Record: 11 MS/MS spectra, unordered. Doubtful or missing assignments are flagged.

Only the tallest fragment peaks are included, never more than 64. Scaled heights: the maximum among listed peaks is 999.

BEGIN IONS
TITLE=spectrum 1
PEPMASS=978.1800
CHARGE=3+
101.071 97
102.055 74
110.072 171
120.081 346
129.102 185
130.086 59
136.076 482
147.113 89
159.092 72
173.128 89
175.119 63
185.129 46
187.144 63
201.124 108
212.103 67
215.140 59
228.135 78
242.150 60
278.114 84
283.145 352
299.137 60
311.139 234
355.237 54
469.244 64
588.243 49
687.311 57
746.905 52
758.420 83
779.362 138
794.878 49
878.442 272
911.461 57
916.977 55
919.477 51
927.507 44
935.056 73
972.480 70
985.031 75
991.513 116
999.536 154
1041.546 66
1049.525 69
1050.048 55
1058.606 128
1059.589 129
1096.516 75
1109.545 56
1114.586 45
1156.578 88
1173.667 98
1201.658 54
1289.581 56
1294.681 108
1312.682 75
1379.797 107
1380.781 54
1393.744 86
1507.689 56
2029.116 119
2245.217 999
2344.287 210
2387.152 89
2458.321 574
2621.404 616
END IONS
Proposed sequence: FYYNVESC(cam)GSLRPETIVLSALSGLKK picked at isotope +1
How sure: probable
PTMs: carbamidomethylation on C8
Order not shown by the fragments: F1-Y2, G9-K25
Peak labels: [(102.055, "immonium E"), (120.081, "immonium F"), (129.102, "y_1-H2O+"), (130.086, "y_1-NH3+"), (136.076, "immonium Y"), (147.113, "y_1+"), (173.128, "internal-SL-CO"), (185.129, "internal-AL"), (187.144, "internal-TI-CO"), (201.124, "internal-SL"), (215.140, "internal-TI"), (278.114, "internal-YN"), (283.145, "a_2+"), (311.139, "b_2+"), (588.243, "b_4+"), (687.311, "b_5+"), (935.056, "y_18++"), (1058.606, "y_20++"), (1114.586, "y_21-NH3++"), (2029.116, "y_19+"), (2245.217, "y_21+"), (2344.287, "y_22+"), (2458.321, "y_23+"), (2621.404, "y_24+")]

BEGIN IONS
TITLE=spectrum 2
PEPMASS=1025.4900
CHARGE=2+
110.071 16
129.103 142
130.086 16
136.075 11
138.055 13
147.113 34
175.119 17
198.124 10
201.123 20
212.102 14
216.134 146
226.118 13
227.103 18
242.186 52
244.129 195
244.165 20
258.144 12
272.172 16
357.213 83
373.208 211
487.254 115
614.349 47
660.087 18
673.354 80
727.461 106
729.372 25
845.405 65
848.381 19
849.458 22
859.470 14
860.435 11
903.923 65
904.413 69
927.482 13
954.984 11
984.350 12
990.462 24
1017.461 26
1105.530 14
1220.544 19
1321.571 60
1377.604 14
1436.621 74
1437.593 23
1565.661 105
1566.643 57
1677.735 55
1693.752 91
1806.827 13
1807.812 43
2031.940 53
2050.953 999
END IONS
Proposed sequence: (cam)-SVLKEDTDMDSVSVNPEK
How sure: favoured
Peak labels: [(129.103, "y_1-H2O+"), (130.086, "y_1-NH3+"), (147.113, "y_1+"), (212.102, "internal-NP"), (216.134, "a_2+"), (226.118, "b_2-H2O+"), (227.103, "internal-PE"), (242.186, "internal-LK"), (244.129, "b_2+"), (258.144, "y_2-H2O+"), (357.213, "b_3+"), (373.208, "y_3+"), (487.254, "y_4+"), (614.349, "b_5+"), (673.354, "y_6+"), (729.372, "b_6+"), (903.923, "y_16++"), (1105.530, "y_10+"), (1220.544, "y_11+"), (1377.604, "b_12+"), (1436.621, "y_13+"), (1565.661, "y_14+"), (1693.752, "y_15+"), (1806.827, "y_16+")]

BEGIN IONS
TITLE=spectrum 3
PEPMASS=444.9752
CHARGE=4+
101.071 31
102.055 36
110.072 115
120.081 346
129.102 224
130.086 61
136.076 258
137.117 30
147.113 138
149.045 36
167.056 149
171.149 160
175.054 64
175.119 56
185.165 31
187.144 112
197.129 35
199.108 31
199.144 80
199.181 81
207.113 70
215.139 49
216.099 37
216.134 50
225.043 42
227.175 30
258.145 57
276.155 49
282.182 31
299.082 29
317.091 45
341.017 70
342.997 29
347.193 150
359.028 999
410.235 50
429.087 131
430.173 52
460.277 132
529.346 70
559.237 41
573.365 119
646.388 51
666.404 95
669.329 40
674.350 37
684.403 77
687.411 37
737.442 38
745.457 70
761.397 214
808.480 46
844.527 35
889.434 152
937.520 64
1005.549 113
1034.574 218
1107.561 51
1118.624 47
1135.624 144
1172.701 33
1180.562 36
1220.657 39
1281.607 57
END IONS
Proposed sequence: FSFITHLQDKHC(cam)SR picked at isotope +1
How sure: outside chance
Alternatives: PGSVSSSDQERELKEK picked at isotope +1 (outside chance)
Peak labels for the leading candidate: [(101.071, "immonium Q"), (110.072, "immonium H"), (120.081, "immonium F"), (175.119, "y_1+"), (207.113, "a_2+"), (559.237, "y_4+"), (669.329, "y_5-H2O+"), (1180.562, "y_9+"), (1281.607, "y_10+")]

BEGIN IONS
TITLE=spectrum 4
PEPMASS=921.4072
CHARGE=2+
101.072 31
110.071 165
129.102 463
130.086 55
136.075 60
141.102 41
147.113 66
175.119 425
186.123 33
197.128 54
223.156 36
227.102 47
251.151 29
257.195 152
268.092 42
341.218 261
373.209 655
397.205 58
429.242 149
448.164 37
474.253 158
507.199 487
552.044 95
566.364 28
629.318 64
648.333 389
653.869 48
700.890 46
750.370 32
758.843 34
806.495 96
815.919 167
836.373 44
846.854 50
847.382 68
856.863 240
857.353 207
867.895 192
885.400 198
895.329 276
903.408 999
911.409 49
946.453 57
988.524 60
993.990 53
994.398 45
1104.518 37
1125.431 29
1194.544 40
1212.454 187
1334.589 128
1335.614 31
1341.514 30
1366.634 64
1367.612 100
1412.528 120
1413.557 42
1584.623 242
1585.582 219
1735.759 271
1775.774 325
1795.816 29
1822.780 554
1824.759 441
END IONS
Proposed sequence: KKGDAESMVLC(cam)DGC(cam)DR picked at isotope +1
How sure: secure
PTMs: carbamidomethylation on C11 and carbamidomethylation on C14
Order not shown by the fragments: G3-D4, L10-D12, G13-D15
Peak labels: [(175.119, "y_1+"), (257.195, "b_2+"), (429.242, "b_4+"), (507.199, "y_4+"), (629.318, "b_6+"), (847.382, "b_8+"), (856.863, "y_15++"), (895.329, "y_7+"), (946.453, "b_9+"), (994.398, "y_8+"), (1125.431, "y_9+"), (1212.454, "y_10+"), (1334.589, "b_12+"), (1341.514, "y_11+"), (1412.528, "y_12+"), (1584.623, "y_14+")]

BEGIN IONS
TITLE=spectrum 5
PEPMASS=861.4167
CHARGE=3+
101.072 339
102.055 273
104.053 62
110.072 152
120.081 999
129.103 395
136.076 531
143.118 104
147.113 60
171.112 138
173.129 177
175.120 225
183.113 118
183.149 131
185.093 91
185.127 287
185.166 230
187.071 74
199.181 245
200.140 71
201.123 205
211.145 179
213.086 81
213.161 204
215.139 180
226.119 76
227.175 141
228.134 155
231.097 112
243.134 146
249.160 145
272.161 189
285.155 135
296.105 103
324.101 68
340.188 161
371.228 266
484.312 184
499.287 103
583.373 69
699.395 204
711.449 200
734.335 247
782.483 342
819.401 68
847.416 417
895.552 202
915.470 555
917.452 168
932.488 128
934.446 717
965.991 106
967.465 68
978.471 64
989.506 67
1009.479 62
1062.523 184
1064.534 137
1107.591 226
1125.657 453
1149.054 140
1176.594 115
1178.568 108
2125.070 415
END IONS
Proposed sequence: C(cam)YVDMSTVDADTVTELAQVIVSR(+10)
How sure: probable
PTMs: carbamidomethylation on C1 and a heavy SILAC label on R23
Precursor error: +0.1 ppm
Order not shown by the fragments: C1-Y2, V3-V13, T14-E15
Peak labels: [(101.072, "immonium Q"), (102.055, "immonium E"), (104.053, "immonium M"), (136.076, "immonium Y"), (185.127, "y_1+"), (272.161, "y_2+"), (296.105, "a_2+"), (324.101, "b_2+"), (371.228, "y_3+"), (484.312, "y_4+"), (583.373, "y_5+"), (711.449, "y_6+"), (782.483, "y_7+"), (895.552, "y_8+"), (1125.657, "y_10+")]

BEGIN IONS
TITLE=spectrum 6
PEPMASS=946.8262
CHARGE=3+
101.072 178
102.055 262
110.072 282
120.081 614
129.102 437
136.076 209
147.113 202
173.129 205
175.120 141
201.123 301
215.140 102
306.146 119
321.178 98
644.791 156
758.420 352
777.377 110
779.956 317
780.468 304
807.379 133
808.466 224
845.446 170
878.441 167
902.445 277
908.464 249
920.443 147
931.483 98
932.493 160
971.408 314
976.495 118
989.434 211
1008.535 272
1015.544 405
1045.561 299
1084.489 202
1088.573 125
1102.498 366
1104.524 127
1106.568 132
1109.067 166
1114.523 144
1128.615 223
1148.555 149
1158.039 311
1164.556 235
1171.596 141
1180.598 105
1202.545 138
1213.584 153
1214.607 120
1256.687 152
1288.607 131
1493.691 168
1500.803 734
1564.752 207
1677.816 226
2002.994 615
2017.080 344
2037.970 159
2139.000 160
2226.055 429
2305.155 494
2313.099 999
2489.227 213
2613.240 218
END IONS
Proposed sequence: LSTTKEEWEELIRESISQVTESLK picked at isotope +3
How sure: favoured
Peak labels: [(101.072, "immonium Q"), (102.055, "immonium E"), (129.102, "y_1-H2O+"), (147.113, "y_1+"), (173.129, "a_2+"), (201.123, "b_2+"), (1015.544, "y_17-NH3++"), (1088.573, "y_18++"), (1104.524, "b_9+"), (1171.596, "b_20-H2O++"), (1180.598, "b_20++"), (2305.155, "y_19+"), (2489.227, "b_21+")]

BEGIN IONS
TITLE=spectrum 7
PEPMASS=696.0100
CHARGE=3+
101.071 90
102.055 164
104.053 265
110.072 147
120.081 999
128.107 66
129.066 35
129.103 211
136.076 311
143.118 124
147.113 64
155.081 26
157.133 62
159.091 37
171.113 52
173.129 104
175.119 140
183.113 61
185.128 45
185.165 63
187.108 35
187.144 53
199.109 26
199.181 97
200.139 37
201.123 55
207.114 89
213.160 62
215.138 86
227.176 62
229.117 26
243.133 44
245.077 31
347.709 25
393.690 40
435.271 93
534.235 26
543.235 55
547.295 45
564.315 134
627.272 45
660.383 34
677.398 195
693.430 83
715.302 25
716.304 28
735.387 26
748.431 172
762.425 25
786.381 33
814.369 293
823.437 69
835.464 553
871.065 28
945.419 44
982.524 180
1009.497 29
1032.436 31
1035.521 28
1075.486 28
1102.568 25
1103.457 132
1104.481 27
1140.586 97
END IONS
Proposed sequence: DDNRDVVMSAFSALEIFR picked at isotope +1
How sure: secure
PTMs: none
Order not shown by the fragments: D1-D5, I16-F17
Peak labels: [(102.055, "immonium E"), (104.053, "immonium M"), (120.081, "immonium F"), (157.133, "internal-AL-CO"), (175.119, "y_1+"), (185.128, "internal-AL"), (215.138, "internal-LE-CO"), (243.133, "internal-LE"), (435.271, "y_3+"), (543.235, "b_10-H2O++"), (547.295, "y_4-NH3+"), (564.315, "y_4+"), (660.383, "y_5-NH3+"), (677.398, "y_5+"), (715.302, "b_6+"), (716.304, "b_6+ M+1"), (735.387, "y_13++"), (748.431, "y_6+"), (814.369, "b_7+"), (835.464, "y_7+"), (945.419, "b_8+"), (982.524, "y_8+"), (1032.436, "b_9+"), (1075.486, "a_10+"), (1103.457, "b_10+"), (1140.586, "y_10+")]

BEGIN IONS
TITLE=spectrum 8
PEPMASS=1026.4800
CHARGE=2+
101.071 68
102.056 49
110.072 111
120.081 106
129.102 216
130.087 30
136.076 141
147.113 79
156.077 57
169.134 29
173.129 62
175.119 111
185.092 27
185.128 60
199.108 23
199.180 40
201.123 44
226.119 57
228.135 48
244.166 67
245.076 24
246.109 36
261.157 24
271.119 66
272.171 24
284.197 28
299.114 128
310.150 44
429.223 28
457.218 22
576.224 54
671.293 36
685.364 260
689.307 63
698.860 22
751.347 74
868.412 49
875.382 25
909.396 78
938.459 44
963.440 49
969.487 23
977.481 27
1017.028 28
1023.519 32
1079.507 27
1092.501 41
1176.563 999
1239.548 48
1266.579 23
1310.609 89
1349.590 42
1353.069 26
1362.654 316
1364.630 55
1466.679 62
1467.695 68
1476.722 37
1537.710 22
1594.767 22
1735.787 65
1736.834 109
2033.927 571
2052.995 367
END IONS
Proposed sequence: SSAASGDIWPGLSAYDNSPR picked at isotope +1
How sure: probable
PTMs: none
Order not shown by the fragments: S1-A3, A4-D7, G11-L12, S13-A14, Y15-S18
Peak labels: [(136.076, "immonium Y"), (175.119, "y_1+"), (246.109, "b_3+"), (272.171, "y_2+"), (576.224, "b_7+"), (671.293, "b_8-H2O+"), (689.307, "b_8+"), (751.347, "y_6+"), (875.382, "b_9+"), (909.396, "y_8+"), (1079.507, "y_10+"), (1176.563, "y_11+"), (1362.654, "y_12+")]

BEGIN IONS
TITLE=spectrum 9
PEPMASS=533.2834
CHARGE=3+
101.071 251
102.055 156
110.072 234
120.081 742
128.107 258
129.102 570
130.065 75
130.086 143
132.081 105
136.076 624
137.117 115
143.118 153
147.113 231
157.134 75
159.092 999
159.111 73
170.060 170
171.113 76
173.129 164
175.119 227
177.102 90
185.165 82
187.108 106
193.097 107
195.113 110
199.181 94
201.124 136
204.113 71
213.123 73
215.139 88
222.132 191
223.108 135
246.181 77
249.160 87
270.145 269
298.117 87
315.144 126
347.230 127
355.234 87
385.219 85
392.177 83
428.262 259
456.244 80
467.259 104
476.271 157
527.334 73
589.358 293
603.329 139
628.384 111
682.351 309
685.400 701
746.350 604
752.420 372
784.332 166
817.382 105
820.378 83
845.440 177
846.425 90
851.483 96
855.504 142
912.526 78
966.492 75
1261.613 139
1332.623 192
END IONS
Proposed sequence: IRDM(ox)VDVYLETVK picked at isotope +1
How sure: secure
PTMs: oxidation on M4
Order not shown by the fragments: I1-D3, M4-D6
Peak labels: [(102.055, "immonium E"), (129.102, "y_1-H2O+"), (130.086, "y_1-NH3+"), (136.076, "immonium Y"), (147.113, "y_1+"), (246.181, "y_2+"), (347.230, "y_3+"), (385.219, "b_3+"), (476.271, "y_4+"), (589.358, "y_5+"), (682.351, "b_6-CH4SO+"), (746.350, "b_6+"), (752.420, "y_6+"), (851.483, "y_7+")]

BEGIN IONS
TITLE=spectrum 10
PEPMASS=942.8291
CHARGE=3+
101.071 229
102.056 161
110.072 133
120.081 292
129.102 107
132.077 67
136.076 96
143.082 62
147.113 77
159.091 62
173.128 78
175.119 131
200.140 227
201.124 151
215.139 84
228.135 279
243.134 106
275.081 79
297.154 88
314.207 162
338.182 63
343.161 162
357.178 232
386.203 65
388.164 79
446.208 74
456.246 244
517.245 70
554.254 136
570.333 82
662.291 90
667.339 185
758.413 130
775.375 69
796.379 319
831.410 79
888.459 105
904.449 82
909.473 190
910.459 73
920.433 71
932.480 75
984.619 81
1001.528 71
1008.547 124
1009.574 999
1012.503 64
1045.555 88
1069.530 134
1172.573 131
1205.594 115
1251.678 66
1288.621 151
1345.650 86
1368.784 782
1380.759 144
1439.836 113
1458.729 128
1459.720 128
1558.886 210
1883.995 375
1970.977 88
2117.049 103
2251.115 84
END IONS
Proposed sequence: NIEVLNFFNNQIEELPTQISSLQK(+8)
How sure: probable
PTMs: a heavy SILAC label on K24
Precursor error: -1.3 ppm
Order not shown by the fragments: N1-I2, L5-N10, Q11-I12, E13-L15, P16-I19, S20-K24
Peak labels: [(101.071, "immonium Q"), (102.056, "immonium E"), (120.081, "immonium F"), (200.140, "a_2+"), (228.135, "b_2+"), (357.178, "b_3+"), (456.246, "b_4+"), (570.333, "y_5+"), (1009.574, "y_9+"), (1205.594, "b_10+"), (1380.759, "y_12+")]

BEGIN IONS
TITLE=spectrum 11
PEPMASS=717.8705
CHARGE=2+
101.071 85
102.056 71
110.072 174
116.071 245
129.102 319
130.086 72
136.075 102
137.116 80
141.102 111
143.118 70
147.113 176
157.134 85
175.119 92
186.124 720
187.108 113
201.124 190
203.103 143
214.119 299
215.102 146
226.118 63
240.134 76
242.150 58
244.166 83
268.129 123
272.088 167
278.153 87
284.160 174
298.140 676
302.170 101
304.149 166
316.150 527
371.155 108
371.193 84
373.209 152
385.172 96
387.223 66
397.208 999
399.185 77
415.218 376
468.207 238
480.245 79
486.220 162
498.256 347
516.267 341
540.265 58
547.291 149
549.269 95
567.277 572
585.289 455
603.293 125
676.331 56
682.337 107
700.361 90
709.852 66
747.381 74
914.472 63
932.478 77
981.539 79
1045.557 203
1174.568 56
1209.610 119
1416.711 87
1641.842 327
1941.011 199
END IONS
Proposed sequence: DSSVLQKEPATMK picked at isotope +1
How sure: probable
PTMs: none
Order not shown by the fragments: D1-V4, Q6-K7, P9-T11
Peak labels: [(101.071, "immonium Q"), (102.056, "immonium E"), (129.102, "y_1-H2O+"), (130.086, "y_1-NH3+"), (147.113, "y_1+"), (272.088, "b_3-H2O+"), (278.153, "y_2+"), (371.155, "b_4-H2O+"), (371.193, "b_7-NH3++"), (547.291, "y_5+"), (676.331, "y_6+"), (914.472, "y_8-H2O+"), (932.478, "y_8+"), (1045.557, "y_9+")]

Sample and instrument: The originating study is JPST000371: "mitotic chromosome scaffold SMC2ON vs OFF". Source species: Gallus gallus. The protease used was trypsin. Spectra were acquired on LTQ Orbitrap Velos.